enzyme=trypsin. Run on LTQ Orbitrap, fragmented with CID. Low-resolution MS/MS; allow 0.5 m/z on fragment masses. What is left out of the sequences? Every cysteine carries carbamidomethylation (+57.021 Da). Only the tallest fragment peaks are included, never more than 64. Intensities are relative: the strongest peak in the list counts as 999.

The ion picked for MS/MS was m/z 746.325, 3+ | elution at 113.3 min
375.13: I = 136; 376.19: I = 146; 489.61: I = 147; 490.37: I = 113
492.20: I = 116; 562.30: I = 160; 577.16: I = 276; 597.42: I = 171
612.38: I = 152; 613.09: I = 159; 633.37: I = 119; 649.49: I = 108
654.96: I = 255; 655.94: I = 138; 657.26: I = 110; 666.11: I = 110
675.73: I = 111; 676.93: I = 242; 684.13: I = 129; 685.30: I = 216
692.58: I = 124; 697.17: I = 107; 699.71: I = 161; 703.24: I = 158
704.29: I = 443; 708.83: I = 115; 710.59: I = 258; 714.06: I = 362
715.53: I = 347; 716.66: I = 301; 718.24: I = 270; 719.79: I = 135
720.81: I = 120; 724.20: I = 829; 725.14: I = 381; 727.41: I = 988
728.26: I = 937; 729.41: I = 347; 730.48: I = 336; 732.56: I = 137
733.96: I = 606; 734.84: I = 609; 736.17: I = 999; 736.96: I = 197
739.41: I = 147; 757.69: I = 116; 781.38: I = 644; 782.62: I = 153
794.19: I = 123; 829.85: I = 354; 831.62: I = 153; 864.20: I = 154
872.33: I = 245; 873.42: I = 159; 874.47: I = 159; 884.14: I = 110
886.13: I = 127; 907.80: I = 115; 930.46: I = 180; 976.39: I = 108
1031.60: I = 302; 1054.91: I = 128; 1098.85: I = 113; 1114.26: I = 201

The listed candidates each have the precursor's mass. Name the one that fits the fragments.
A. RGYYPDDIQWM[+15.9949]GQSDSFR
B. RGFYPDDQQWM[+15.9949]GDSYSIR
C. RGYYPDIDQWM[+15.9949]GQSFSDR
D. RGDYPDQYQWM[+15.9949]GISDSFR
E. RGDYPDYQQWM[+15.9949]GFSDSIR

Answer: E

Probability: 98%
Ion assignments:
375.13 → y3
492.20 → b4
562.30 → b9²⁺
577.16 → y5
704.29 → b6
724.20 → y6
725.14 → y6 isotope
781.38 → y7
874.47 → b14²⁺
1114.26 → y9